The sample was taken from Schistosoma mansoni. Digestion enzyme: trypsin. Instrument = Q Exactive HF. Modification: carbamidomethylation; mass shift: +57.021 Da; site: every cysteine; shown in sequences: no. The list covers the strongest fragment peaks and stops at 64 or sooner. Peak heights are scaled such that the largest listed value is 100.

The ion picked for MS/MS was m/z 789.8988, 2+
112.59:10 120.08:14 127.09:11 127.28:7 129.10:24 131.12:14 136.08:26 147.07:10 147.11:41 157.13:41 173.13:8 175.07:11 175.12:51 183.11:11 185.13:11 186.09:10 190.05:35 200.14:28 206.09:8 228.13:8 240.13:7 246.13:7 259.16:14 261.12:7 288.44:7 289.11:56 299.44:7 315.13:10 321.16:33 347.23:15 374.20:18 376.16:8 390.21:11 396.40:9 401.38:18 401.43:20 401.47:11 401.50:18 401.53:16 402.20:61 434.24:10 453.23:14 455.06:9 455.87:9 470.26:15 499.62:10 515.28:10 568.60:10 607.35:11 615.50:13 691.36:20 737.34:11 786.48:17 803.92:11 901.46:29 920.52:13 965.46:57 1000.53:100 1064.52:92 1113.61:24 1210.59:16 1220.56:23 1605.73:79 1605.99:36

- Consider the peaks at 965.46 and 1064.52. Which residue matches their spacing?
  With a residue mass of 99.07, valine (V) matches the gap of 99.06.

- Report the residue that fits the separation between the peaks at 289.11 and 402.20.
  Observed difference: 113.09. Matching residue: leucine or isoleucine (L/I). Residue mass: 113.08.

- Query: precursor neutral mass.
  M = (m/z − 1.00728) × 2 = 1577.783 Da.

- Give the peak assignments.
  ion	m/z
y1	147.11
y5	607.35
y8	965.46
y9	1064.52
b2	175.07
b3	289.11
b4	402.20
b5	515.28
y1-H2O	129.10
y8-CH4SO	901.46
y9-CH4SO	1000.53
y10-CH4SO	1113.61
a3	261.12
a4	374.20

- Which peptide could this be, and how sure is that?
  SSNLLVNEDTM(ox)VLK (confidence 90%)